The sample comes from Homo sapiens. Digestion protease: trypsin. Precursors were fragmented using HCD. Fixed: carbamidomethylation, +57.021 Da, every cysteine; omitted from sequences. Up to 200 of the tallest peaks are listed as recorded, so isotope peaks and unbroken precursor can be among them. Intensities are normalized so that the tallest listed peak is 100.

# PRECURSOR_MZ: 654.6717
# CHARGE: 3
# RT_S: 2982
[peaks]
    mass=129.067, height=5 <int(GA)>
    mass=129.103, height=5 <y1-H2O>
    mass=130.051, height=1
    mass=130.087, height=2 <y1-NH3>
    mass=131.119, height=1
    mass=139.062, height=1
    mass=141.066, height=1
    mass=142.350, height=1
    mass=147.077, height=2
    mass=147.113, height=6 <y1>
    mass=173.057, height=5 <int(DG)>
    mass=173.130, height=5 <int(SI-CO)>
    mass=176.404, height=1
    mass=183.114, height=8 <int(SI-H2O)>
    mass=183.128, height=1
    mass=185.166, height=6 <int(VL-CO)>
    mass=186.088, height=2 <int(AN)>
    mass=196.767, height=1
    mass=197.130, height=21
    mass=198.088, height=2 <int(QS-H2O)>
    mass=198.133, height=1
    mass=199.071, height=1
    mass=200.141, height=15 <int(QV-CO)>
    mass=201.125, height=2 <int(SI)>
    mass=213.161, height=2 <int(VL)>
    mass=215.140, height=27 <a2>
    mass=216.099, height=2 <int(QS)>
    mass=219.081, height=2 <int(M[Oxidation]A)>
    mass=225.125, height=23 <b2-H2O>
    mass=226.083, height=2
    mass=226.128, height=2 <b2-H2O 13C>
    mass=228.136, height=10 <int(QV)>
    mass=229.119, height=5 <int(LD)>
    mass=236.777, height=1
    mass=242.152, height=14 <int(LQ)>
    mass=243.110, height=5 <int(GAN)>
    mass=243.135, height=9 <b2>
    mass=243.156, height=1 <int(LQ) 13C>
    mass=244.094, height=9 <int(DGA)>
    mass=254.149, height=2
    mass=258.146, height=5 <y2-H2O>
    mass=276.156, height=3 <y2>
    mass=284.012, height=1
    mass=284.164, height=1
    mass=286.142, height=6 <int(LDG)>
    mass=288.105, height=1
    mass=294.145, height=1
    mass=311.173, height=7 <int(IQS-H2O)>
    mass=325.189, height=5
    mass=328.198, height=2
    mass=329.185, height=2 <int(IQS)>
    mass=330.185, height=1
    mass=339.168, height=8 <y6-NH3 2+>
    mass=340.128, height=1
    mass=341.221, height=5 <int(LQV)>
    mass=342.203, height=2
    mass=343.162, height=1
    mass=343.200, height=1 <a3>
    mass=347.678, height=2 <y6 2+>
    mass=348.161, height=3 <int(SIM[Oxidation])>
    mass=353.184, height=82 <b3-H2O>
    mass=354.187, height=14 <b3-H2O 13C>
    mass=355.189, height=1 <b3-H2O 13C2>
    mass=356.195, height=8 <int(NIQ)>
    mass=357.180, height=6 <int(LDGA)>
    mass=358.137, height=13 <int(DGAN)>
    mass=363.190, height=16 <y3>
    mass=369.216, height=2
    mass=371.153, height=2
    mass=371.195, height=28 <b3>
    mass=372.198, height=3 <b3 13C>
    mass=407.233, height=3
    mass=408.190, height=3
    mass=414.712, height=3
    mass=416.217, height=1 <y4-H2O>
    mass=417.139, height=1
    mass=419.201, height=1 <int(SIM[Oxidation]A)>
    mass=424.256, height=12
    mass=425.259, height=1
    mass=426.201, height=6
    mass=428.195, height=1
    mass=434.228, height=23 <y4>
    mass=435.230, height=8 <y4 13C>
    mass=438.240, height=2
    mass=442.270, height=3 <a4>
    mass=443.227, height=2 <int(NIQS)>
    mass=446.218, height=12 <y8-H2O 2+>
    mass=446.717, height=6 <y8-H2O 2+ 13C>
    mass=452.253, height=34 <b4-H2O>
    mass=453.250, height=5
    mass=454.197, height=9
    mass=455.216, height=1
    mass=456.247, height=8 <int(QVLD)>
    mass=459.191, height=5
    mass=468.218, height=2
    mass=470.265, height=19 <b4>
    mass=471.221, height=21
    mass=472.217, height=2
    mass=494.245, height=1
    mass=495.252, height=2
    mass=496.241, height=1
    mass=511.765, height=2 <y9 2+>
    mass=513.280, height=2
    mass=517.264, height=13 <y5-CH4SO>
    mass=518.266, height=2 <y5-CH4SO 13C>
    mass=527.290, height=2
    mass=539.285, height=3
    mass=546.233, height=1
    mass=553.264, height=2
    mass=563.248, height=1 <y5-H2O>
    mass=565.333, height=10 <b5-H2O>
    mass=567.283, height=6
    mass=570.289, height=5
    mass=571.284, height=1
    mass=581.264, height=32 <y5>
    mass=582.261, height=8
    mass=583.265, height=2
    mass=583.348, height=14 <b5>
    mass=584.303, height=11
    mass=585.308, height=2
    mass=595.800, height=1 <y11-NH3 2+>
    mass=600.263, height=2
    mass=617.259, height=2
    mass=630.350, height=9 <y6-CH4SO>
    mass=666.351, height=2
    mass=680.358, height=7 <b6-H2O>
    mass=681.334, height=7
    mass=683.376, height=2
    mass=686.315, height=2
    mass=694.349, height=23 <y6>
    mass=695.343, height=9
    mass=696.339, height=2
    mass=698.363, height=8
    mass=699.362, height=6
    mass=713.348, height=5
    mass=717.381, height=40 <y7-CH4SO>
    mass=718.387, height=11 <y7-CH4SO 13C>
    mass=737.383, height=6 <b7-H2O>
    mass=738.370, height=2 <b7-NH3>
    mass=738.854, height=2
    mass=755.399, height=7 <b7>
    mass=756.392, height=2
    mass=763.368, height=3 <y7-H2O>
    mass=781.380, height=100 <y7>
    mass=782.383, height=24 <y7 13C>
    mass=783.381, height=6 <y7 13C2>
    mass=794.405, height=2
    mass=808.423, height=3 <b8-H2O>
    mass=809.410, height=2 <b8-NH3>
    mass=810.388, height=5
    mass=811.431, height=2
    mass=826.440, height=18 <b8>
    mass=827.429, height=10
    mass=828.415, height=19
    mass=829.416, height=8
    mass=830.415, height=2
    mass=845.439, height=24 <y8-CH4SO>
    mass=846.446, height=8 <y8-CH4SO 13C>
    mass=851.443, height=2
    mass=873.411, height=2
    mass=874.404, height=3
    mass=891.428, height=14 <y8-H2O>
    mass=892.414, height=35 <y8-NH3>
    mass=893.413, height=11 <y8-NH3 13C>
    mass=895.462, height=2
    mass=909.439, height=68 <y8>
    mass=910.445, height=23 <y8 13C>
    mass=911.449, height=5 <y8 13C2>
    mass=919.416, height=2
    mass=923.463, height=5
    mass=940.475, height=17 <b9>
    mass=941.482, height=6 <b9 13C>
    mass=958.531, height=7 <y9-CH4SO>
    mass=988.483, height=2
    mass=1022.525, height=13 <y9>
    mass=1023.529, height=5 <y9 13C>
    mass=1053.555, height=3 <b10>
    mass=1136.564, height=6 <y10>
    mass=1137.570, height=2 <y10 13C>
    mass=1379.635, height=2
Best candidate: ELQVLDGANIQSIM[Oxidation]ASEK, confident
Mass error: +8.0 ppm; Share of listed intensity explained: 78%; Bond coverage: 15 of 17; From protein: Exocyst complex component 1 (EXOC1, Q9NV70); Protein positions: 195-212; Organism: Homo sapiens; Observed mass: 1960.993 Da